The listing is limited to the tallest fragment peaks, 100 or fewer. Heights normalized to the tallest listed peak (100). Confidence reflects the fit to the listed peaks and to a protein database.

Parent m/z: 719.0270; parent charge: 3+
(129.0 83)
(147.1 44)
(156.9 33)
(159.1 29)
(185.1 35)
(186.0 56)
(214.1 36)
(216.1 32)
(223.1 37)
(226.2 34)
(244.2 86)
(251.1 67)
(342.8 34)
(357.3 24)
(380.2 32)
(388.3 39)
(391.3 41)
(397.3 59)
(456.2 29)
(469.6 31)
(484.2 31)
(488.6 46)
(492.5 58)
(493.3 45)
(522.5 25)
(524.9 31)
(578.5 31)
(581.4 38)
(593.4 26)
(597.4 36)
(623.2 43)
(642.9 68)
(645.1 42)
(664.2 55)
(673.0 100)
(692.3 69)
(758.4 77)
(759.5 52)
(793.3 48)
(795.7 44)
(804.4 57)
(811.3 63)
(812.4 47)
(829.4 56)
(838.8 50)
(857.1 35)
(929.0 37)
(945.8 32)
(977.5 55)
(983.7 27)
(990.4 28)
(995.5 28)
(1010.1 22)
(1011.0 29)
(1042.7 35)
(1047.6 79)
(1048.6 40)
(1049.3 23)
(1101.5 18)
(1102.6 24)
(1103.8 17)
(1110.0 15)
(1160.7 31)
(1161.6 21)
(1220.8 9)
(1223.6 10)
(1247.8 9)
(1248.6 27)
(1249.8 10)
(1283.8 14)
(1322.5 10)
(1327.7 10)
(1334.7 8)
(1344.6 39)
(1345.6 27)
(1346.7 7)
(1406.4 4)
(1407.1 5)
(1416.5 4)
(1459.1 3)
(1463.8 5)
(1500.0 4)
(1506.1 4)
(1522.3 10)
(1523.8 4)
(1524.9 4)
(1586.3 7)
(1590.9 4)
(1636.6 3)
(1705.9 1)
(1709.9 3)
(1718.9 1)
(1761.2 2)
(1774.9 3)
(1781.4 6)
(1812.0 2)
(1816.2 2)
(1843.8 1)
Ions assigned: 129.0 -> y1-H2O, 147.1 -> y1, 223.1 -> a2, 226.2 -> y2-H2O, 244.2 -> y2, 251.1 -> b2, 380.2 -> b3, 391.3 -> y3, 623.2 -> b6, 673.0 -> y12²⁺, 793.3 -> b8-H2O, 795.7 -> y15²⁺, 811.3 -> b8, 990.4 -> y8, 995.5 -> b10, 1047.6 -> y9, 1048.6 -> y9 13C, 1160.7 -> y10, 1161.6 -> y10 13C, 1247.8 -> y11, 1327.7 -> y12-NH3, 1344.6 -> y12, 1345.6 -> y12 13C, 1523.8 -> b15, 1524.9 -> b15 13C, 1636.6 -> b16
Top candidate: HLEDAGSTPSIGENDLKFPK [confident]
Mods: none
Matched intensity: 35%
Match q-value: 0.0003
Order not fixed by the main ion series: H1-L2, D4-A5, S7-T8, E13-D15

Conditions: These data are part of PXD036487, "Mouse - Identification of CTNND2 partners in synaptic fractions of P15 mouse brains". Source species: Mus musculus. Conditions of this sample: strain: Swiss; material: brain synaptic membrane fraction; time: postnatal day 15. Cleavage enzyme: trypsin. For these measurements the instrument was Orbitrap Fusion and fragmentation was done by HCD. Fragment masses are of low resolution, good to about 0.5 m/z.